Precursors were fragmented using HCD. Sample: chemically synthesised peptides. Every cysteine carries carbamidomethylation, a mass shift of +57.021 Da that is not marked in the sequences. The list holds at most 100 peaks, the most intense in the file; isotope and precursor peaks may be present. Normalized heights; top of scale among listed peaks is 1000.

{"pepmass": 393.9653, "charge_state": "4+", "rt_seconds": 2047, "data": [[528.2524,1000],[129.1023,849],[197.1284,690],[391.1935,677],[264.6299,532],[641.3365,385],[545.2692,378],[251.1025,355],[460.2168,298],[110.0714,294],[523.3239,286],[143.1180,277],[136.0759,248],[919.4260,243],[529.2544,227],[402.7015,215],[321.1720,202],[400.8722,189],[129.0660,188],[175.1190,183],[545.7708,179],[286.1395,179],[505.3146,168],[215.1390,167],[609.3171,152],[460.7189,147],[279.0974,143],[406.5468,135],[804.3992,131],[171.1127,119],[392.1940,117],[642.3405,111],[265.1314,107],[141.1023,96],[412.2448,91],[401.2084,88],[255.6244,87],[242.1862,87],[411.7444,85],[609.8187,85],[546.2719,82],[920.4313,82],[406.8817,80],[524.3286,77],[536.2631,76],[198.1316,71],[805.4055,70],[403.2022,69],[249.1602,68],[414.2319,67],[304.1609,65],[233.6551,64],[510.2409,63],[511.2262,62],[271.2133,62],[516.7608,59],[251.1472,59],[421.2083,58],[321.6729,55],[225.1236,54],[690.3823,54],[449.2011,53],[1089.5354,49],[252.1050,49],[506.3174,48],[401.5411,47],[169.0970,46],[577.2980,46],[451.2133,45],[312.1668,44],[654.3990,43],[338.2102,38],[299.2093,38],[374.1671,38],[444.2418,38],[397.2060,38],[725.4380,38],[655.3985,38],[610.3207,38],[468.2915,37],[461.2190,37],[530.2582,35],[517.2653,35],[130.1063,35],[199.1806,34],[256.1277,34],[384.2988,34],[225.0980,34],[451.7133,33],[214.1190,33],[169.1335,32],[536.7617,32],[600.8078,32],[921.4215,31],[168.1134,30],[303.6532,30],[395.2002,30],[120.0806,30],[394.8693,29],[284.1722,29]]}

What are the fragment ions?
y4 528.2524 | y3 391.1935 | y4²⁺ 264.6299 | y5 641.3365 | y9²⁺ 545.2692 | internal DY-CO 251.1025 | y7²⁺ 460.2168 | immonium H 110.0714 | b5-H2O 523.3239 | internal GL-CO 143.1180 | immonium Y 136.0759 | y7 919.4260 | y4 M+1 529.2544 | y6²⁺ 402.7015 | y5²⁺ 321.1720 | y1 175.1190 | y9²⁺ M+1 545.7708 | internal GLD 286.1395 | a2 215.1390 | y10²⁺ 609.3171 | y7²⁺ M+1 460.7189 | internal DY 279.0974 | y10³⁺ 406.5468 | y6 804.3992 | internal GL 171.1127 | y3 M+1 392.1940 | y5 M+1 642.3405 | y4²⁺ M+1 265.1314 | y4-H2O²⁺ 255.6244 | internal LK 242.1862 | y10²⁺ M+1 609.8187 | y9²⁺ M+2 546.2719 | y7 M+1 920.4313 | y10³⁺ M+1 406.8817 | b5-H2O M+1 524.3286 | y9-H2O²⁺ 536.2631 | y6 M+1 805.4055 | y6²⁺ M+1 403.2022 | internal KGLD 414.2319 | y2 304.1609 | b4-H2O²⁺ 233.6551 | y4-H2O 510.2409 | y4-NH3 511.2262 | y8²⁺ 516.7608 | y5²⁺ M+1 321.6729 | b2-H2O 225.1236 | internal GLDY 449.2011 | y9 1089.5354 | internal DY-CO M+1 252.1050 | y7-H2O²⁺ 451.2133 | y5-H2O²⁺ 312.1668 | b3-H2O 338.2102 | internal LKG 299.2093 | y3-NH3 374.1671 | y11³⁺ 444.2418 | y10²⁺ M+2 610.3207 | y7²⁺ M+2 461.2190 | y4 M+2 530.2582 | y8²⁺ M+1 517.2653 | y4-H2O²⁺ M+1 256.1277 | internal HS 225.0980 | y7-H2O²⁺ M+1 451.7133 | y9-H2O²⁺ M+1 536.7617 | y10-NH3²⁺ 600.8078

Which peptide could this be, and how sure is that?
EILKGLDYLHSER
Conf.: very strong

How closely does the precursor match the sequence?
We calculate m/z 393.9650, so the error is +0.8 ppm.

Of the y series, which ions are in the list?
y1, y2, y3, y4, y5, y6, y7, y8, y9, y10 and y11.

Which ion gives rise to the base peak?
That's y4 at m/z 528.2524, in other words the last 4 residues (HSER), charge 1+.

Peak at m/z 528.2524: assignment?
m/z 528.2524 is labelled y4, which refers to the last 4 residues (HSER), charge 1+.